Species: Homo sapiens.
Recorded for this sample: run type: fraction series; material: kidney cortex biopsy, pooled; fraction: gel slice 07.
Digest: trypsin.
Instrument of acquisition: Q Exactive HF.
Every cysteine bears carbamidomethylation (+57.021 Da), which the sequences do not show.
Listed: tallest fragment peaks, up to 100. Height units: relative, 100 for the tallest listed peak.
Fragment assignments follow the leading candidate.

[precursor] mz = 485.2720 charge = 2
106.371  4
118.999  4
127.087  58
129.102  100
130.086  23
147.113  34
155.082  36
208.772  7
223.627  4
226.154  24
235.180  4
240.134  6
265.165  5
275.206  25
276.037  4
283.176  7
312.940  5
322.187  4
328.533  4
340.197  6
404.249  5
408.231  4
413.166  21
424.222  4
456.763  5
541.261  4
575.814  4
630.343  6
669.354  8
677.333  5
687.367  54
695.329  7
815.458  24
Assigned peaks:
147.11 y1 +K
275.21 y2 +K
404.25 y3 +E
630.34 y5 +PE
687.37 y6 +G
815.46 y7 +K
408.23 y7^2+
456.76 y8^2+ +P
155.08 b2 +GP
283.18 b3 +K
340.20 b4 +G
695.33 b7 +PEE
129.10 y1-H2O
130.09 y1-NH3
669.35 y6-H2O
265.17 b3-H2O
322.19 b4-H2O
677.33 b7-H2O
127.09 a2
226.15 internal PK
413.17 internal GPEE
Peptide: GPKGPEEKK
Posterior probability: 0.99
Modifications: none | Formula: C42H72N12O14 | Calculated monoisotopic mass: 968.5291 Da | Precursor error: +0.4 ppm | Backbone bonds with an ion: 7 of 8 | Source protein: Heterogeneous nuclear ribonucleoprotein U (HNRNPU, Q00839) | Taxon: Homo sapiens | Neutral mass: 968.529 Da | Order taken from the database: P5-E6